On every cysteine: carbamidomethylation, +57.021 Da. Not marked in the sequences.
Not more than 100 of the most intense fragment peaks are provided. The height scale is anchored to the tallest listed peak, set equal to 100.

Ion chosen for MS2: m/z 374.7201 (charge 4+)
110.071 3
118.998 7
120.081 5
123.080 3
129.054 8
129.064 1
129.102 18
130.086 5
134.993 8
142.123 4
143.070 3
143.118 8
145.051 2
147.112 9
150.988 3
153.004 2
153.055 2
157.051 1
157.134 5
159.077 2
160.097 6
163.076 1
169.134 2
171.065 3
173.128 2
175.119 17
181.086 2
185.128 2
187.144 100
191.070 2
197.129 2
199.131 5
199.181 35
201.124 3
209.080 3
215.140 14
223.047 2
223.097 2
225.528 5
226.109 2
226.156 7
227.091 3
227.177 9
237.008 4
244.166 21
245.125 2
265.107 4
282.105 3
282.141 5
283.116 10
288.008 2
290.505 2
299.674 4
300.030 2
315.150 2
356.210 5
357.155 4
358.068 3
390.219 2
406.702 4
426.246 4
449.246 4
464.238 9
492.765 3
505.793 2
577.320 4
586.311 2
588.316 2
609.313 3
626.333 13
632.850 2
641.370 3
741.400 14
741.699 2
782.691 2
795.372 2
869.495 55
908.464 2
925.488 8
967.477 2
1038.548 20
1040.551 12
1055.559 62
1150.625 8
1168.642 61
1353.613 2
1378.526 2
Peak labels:
187.144,a2
1055.559,y9
1168.642,y10
869.495,y7
199.181,internal-LL-CO
244.166,y2
129.102,y1-H2O
215.140,b2
147.112,y1
227.177,internal-LL
1150.625,y10-H2O
226.156,y2-H2O
130.086,y1-NH3
157.134,internal-IA-CO
426.246,y7-H2O++
492.765,y8++
641.370,y11++
390.219,y10+++
632.850,y11-NH3++
185.128,internal-IA
290.505,y7+++
197.129,b2-H2O
Possible identities:
1) TLLIADSRRPEPK: 99%
Modifications: none
Chemical formula: C65H114N20O20
Theoretical neutral mass: 1494.8518 Da
Precursor mass error: -0.4 ppm
Intensity explained: 61%
Precursor neutral mass: 1494.851 Da
Order not fixed by the main ion series: T1-L2, S7-E11

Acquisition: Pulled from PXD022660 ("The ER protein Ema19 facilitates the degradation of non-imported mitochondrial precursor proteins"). Species listed for the study: Chlamydomonas reinhardtii and Saccharomyces cerevisiae. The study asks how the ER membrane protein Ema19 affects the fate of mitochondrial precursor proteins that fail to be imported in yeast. Conditions of this sample: material: cell lysate; medium: full medium with 2% glucose; extract: GFP-Trap co-immunoprecipitation, on-bead tryptic digest. Digestion: trypsin. Mass spectrometer: Q Exactive HF. Fragments with a clear isotope pattern were recalculated as singly charged ions.